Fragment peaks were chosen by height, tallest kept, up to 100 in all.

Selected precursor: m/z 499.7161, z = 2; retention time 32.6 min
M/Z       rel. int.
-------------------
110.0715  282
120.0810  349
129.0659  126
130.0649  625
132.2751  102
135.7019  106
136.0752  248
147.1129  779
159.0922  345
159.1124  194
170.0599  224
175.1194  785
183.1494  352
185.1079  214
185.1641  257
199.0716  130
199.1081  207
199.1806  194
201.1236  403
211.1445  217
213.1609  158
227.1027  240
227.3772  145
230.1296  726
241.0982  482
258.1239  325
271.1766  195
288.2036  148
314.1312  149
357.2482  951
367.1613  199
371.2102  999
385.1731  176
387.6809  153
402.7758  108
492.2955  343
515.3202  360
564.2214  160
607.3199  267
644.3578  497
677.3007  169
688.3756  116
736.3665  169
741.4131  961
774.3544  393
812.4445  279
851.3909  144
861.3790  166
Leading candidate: M[Oxidation]DEDGFLR (firm, 99%)
Modifications: oxidation on M1; Precursor error: +0.2 ppm; Intensity explained: 17%; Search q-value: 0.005; Neutral mass: 997.418 Da
Peak assignments: 175.1194: y1, 288.2036: y2, 492.2955: y4, 607.3199: y5, 736.3665: y6, 851.3909: y7, 271.1766: y2-17, 199.0716: b2-64, 120.0810: immonium F

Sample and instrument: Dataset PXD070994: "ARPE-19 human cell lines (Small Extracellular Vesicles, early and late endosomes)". The origin of the sample is Homo sapiens. Sample details: strain: ARPE-19; material: small extracellular vesicles. Protein cleavage by trypsin. The experiment used Q Exactive HF as its mass spectrometer.